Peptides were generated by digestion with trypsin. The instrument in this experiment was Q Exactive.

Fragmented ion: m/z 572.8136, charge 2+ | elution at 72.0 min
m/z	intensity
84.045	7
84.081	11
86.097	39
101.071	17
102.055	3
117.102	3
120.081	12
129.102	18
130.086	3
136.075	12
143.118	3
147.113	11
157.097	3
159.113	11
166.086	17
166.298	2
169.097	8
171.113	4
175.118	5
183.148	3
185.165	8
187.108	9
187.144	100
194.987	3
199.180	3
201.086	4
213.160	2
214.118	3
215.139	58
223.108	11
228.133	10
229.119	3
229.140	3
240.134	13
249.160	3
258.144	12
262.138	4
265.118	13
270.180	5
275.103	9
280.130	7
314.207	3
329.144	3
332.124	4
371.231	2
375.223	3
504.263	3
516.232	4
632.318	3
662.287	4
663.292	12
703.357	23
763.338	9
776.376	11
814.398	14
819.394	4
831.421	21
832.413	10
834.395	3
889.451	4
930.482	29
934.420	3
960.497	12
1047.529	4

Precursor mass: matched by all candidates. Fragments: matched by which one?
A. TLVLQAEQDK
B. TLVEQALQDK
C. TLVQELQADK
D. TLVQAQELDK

Answer: D
The matched b and y ions number 6 for A, 6 for B, 7 for C and 10 for D.

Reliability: firm, 99%
Annotation: [(187.144, "a2"), (215.139, "b2"), (86.097, "imm(L/I)"), (930.482, "y8"), (703.357, "y6"), (831.421, "y7"), (129.102, "y1-H2O"), (101.071, "imm(Q)"), (814.398, "y7-NH3"), (147.113, "y1"), (84.081, "imm(K-NH3)"), (228.133, "int. VQ"), (185.165, "int. LV-CO"), (84.045, "imm(E-H2O)"), (262.138, "y2"), (504.263, "y4"), (102.055, "imm(E)"), (130.086, "y1-NH3"), (314.207, "b3"), (375.223, "y3"), (632.318, "y5"), (229.119, "int. LD"), (329.144, "int. AQE"), (213.160, "int. LV")]